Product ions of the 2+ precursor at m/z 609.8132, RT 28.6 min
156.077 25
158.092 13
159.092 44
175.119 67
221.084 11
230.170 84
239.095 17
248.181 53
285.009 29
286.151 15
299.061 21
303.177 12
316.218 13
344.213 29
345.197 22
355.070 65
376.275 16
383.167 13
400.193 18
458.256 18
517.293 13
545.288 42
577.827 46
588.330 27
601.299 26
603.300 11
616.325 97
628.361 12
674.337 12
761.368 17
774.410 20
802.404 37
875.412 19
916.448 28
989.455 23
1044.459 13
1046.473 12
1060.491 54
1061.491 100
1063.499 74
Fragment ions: 175.119 [y1 +R]; 303.177 [y2 +Q]; 603.300 [y4 +WN]; 674.337 [y5 +A]; 761.368 [y6 +S]; 875.412 [y7 +N]; 344.213 [b1 +(+229.16)-N]; 458.256 [b2 +N]; 545.288 [b3 +S]; 616.325 [b4 +A]; 802.404 [b5 +W]; 916.448 [b6 +N]; 158.092 [y1-NH3]; 286.151 [y2-NH3]; 400.193 [y3-NH3]; 316.218 [a1]; 517.293 [a3]; 588.330 [a4]; 774.410 [a5]; 601.299 [parent-NH3 2+]; 159.092 [imm(W)]; 230.170 [tag ion]
Candidate: (+229.16)-NNSAWNQR
Confidence: confident, 99%
Could also be: none found
Elemental formula: C48[13C]4H80N17[15N]O16
Calculated monoisotopic mass: 1217.6104 Da
Mass error: +1.2 ppm
Explained intensity: 52%
From protein: Protein farnesyltransferase/geranylgeranyltransferase type-1 subunit alpha (Fnta, Q9VR31)
Location: 186-193
Neutral mass: 1217.612 Da

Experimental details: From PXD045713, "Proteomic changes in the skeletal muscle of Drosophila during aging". The biological material was derived from Drosophila melanogaster. Sample details: run type: fraction series; strain: w1118; material: thorax (skeletal muscle), male; mixed conditions: age 1 week and 8 weeks; fraction: 13. Proteins were subjected to digestion with trypsin. Run on Orbitrap Fusion, fragmented with HCD.